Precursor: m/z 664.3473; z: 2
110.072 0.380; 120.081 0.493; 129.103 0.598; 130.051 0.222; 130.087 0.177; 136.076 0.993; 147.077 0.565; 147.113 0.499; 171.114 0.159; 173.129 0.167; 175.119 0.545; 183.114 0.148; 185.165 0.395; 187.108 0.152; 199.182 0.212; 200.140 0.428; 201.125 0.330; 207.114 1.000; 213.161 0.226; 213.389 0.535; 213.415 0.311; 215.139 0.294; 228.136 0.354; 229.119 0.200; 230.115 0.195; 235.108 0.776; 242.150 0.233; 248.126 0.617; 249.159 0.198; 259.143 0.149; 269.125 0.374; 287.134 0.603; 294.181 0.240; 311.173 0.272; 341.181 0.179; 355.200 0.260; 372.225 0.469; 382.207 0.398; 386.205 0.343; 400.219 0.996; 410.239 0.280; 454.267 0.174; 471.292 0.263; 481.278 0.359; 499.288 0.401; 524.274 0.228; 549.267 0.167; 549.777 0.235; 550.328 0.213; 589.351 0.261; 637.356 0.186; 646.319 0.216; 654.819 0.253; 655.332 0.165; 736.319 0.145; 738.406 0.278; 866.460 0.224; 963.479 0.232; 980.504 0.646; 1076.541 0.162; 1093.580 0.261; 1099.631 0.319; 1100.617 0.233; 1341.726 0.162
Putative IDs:
1) AYLNQTITEFK	99%
Precursor mass error: -1.4 ppm
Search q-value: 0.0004
Organism: Danio rerio
Labelled peaks: 207.114 -> a2, 136.076 -> Y immonium, 235.108 -> b2, 980.504 -> y8, 129.103 -> y1-18, 147.113 -> y1, 120.081 -> F immonium, 738.406 -> y6, 1093.580 -> y9, 294.181 -> y2, 963.479 -> y8-17, 524.274 -> y4, 866.460 -> y7, 637.356 -> y5, 130.087 -> y1-17

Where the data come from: The sample derives from Danio rerio. Recorded for this sample: material: gastrointestinal tract. Cleavage enzyme: trypsin. Instrument = Q Exactive HF; fragmentation = HCD.